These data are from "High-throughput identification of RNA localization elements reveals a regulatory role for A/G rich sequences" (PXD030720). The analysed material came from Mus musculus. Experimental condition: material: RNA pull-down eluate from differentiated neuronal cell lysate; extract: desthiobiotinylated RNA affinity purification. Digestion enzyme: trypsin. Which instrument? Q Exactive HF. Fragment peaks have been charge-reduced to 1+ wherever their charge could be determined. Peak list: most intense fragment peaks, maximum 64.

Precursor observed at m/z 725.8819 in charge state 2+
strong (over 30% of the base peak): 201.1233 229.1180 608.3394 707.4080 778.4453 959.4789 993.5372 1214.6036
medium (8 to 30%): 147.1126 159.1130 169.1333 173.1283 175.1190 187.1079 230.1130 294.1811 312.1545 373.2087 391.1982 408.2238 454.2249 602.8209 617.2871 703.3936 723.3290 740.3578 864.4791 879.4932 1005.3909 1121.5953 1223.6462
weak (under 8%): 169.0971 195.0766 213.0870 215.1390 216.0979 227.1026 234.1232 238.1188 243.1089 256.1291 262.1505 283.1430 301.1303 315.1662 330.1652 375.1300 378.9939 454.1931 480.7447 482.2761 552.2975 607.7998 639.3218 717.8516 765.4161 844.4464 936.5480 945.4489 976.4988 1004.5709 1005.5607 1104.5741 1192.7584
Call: DLTQNTAVSINFK (confident)
PTMs: none
Elemental formula: C63H103N17O22
Calculated mass: 1449.7464 Da
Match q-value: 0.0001
Protein's organism: Mus musculus
Residues whose order the peaks leave open: D1-L2, S9-I10
Marked peaks: 201.12 a2 | 608.34 y5 | 993.54 y9 | 229.12 b2 | 707.41 y6 | 778.45 y7 | 230.11 int TQ | 879.49 y8 | 408.22 y3 | 312.15 b3-H2O | 1121.60 y10 | 294.18 y2 | 602.82 y11-H2O++ | 391.20 y3-NH3 | 159.11 int VS-CO | 147.11 y1 | 187.11 int VS | 552.30 y10-H2O++ | 330.17 b3 | 1104.57 y10-NH3 | 315.17 int SIN | 243.11 int QN | 169.10 int VS-H2O | 216.10 int NT | 215.14 int LT